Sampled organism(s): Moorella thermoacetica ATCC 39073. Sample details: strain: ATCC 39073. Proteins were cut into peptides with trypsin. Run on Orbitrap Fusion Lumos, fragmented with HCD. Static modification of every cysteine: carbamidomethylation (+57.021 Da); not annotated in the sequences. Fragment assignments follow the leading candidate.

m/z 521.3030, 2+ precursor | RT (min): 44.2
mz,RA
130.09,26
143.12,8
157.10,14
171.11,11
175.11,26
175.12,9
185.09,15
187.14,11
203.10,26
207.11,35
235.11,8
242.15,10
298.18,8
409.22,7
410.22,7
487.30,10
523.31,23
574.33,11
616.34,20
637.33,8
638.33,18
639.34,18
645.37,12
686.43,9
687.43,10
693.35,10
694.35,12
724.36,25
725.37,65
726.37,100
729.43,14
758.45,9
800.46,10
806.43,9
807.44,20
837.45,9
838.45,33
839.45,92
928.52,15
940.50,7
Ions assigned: 175.12 y1, 487.30 y5, 616.34 y6, 729.43 y7, 800.46 y8, 928.52 y10, 171.11 b2, 242.15 b3, 143.12 a2
Sequence: IGAALEAAVAR (confidence 90%)
Modified residues: none
Formula: C45H80N14O14
Matched intensity: 13%
Backbone bonds with an ion: 7 of 10
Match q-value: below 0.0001
Probably co-isolated: TTISDIYAR [z=2] - 203.10 b2, 409.22 y3, 637.33 y5, 724.36 y6, 837.45 y7